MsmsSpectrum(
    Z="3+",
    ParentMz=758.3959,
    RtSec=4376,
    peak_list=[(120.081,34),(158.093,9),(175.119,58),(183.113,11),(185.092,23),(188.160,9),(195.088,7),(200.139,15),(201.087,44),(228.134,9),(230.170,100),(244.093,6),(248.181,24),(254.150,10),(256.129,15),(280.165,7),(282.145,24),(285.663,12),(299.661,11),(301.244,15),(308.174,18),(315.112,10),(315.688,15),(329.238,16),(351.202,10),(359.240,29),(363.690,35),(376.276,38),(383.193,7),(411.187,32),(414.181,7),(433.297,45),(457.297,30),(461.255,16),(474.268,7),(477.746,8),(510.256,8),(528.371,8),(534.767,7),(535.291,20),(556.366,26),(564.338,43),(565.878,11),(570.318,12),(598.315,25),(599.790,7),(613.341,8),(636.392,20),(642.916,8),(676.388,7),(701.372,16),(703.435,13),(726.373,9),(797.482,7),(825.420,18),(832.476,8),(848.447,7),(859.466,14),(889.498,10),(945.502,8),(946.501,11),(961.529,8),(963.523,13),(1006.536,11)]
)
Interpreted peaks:
* 120.081 = imm F
* 158.093 = y1-NH3
* 175.119 = y1
* 230.170 = tag ion
* 301.244 = a1
* 315.688 = y5²⁺
* 329.238 = b1
* 359.240 = y3
* 457.297 = b2
* 474.268 = y4
* 528.371 = a3
* 535.291 = y9²⁺
* 556.366 = b3
* 613.341 = y5-NH3
* 703.435 = b4
* 825.420 = y7-NH3
* 832.476 = b5
* 889.498 = b6
Rank 1: [+229.1629]-VQVFEGAEDNLPDRDALR (secure, 99%)
Modified residues: a TMT 6/10/11-plex tag on the N-terminus; Formula: C95[13C]4H158N27[15N]O33; Calculated mass: 2272.1651 Da; Error: +0.4 ppm; Explained intensity: 38%; Bonds covered: 11 of 17; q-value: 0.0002; Observed mass: 2272.166 Da

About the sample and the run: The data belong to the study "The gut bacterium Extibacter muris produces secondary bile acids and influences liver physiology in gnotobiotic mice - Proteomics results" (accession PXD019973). Derived from Mus musculus. Experimental condition: material: liver. For digestion, trypsin was used. The spectra were recorded on Q Exactive HF.